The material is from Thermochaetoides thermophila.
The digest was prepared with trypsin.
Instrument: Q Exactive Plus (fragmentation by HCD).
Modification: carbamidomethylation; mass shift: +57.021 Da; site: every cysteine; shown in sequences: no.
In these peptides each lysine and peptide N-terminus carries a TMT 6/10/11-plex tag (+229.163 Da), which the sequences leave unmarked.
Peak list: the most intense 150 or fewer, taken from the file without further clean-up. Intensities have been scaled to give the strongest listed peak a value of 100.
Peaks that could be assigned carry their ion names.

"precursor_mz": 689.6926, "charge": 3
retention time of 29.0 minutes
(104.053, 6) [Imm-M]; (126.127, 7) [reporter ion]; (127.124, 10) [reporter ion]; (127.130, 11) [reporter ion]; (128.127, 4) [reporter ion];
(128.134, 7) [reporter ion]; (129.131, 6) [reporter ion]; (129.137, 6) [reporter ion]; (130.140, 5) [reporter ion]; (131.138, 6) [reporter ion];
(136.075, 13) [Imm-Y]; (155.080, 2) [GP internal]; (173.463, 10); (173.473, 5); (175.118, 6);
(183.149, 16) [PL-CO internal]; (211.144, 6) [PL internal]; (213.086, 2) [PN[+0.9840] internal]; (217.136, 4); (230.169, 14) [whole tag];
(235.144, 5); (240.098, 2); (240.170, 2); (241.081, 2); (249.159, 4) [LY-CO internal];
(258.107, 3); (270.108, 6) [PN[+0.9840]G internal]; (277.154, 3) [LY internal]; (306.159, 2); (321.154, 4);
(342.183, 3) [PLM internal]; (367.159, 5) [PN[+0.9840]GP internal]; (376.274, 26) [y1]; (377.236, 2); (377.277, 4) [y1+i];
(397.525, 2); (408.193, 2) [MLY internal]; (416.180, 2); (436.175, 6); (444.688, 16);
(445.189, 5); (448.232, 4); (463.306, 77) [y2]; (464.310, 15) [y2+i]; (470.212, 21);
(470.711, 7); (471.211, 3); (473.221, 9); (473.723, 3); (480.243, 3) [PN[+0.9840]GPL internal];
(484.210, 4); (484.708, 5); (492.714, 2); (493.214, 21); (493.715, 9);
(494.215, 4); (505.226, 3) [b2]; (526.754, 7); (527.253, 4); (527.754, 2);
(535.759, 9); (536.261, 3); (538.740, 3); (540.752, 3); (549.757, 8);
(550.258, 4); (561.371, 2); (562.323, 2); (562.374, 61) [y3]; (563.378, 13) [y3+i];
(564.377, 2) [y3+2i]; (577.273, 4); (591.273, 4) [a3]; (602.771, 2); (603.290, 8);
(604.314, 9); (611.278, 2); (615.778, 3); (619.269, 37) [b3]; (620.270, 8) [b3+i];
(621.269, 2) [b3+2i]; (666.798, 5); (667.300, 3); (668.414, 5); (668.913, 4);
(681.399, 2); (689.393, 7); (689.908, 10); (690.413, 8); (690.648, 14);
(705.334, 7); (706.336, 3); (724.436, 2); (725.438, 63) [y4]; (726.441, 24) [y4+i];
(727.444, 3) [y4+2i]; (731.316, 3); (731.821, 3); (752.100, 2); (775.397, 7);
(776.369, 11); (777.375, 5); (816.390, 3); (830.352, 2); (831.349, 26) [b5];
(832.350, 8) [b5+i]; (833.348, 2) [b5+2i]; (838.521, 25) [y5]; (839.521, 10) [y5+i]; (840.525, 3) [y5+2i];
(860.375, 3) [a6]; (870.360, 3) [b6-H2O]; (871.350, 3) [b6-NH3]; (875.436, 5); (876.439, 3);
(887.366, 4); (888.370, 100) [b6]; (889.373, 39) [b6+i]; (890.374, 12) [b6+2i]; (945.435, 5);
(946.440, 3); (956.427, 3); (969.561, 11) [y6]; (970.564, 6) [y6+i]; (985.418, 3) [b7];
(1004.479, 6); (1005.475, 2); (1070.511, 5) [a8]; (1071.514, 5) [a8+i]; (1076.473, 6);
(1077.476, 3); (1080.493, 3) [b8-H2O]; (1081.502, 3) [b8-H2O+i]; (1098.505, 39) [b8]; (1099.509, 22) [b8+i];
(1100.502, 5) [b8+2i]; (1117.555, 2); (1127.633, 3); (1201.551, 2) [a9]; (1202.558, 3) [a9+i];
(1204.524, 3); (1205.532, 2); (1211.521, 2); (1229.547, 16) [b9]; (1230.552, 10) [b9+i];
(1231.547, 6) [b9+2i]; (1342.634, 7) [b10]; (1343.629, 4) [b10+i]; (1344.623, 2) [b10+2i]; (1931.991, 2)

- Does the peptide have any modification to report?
  Yes, it has deamidation on N5.

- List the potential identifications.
  DCNPN[+0.9840]GPLMLYVSK [strong]

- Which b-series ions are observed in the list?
  b2, b3, b5, b6, b7, b8, b9 and b10.

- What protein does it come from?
  Elongation factor 2 (CTHT_0033570, G0S5T7, Chaetomium thermophilum), residues 373 to 386.